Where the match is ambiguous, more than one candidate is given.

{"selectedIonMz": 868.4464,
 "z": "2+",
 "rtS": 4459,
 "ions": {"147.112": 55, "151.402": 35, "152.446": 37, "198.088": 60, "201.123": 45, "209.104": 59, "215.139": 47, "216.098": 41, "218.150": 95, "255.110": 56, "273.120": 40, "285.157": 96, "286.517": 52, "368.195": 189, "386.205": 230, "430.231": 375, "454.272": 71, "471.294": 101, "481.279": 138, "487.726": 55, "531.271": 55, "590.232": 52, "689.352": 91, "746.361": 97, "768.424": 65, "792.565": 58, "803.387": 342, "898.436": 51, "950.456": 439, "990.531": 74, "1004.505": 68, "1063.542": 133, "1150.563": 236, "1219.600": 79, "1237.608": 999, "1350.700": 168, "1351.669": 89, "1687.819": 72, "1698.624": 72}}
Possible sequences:
* LGNTISSLFGGGTTPDAK - near certain
Modifications: none
Elemental formula: C75H122N20O27
Theoretical neutral mass: 1734.8788 Da
Mass error: -0.3 ppm
Bonds covered: 13 of 17
Protein: Hypoxia up-regulated protein 1 (HYOU1, Q9Y4L1)
Residues: 577-594
Observed mass: 1734.878 Da
Stretches of unproven order: L1-N3, G12-T13, P15-D16
Annotation:
y13: 1237.608
y10: 950.456
y4: 430.231
y9: 803.387
y12: 1150.563
b4: 386.205
b4-H2O: 368.195
y14: 1350.700
b5-H2O: 481.279
y11: 1063.542
y8: 746.361
b3: 285.157
y2: 218.150
y7: 689.352
y13-H2O: 1219.600
b10: 990.531
b8-H2O: 768.424
internal-NT-H2O: 198.088
internal-GNT-H2O: 255.110
y1: 147.112
y5: 531.271
internal-TI: 215.139
y2-NH3: 201.123
internal-NT: 216.098
internal-GNT: 273.120

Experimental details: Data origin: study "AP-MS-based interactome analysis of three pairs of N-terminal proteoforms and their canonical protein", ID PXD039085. The biological material was derived from Homo sapiens. Conditions of this sample: strain: HEK293T; material: cells (anti-FLAG pull-down from lysate); treatment: bait PAIP1-FLAG canonical (full-length). Protease for the digest: trypsin. The measurements used Q Exactive HF as the mass spectrometer and HCD for fragmentation.